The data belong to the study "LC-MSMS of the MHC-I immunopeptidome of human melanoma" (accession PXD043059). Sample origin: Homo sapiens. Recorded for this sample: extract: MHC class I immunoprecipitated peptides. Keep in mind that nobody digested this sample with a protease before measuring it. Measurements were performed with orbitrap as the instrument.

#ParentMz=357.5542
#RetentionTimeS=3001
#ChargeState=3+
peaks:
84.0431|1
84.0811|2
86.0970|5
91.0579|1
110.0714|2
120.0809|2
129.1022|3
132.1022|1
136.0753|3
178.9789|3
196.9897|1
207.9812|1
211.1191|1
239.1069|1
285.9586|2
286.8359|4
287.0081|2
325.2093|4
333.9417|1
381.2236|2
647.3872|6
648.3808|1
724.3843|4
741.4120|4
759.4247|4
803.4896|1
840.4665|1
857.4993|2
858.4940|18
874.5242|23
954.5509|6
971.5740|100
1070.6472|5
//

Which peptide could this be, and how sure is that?
VPARPYRVL (0.99)

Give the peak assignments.
y8 (971.5740) | y7 (874.5242) | y8-17 (954.5509) | y5 (647.3872) | L/I immonium (86.0970) | prec (1070.6472) | PARPYR internal (741.4120) | Y immonium (136.0753) | y7-17 (857.4993) | y1 (132.1022) | y6 (803.4896)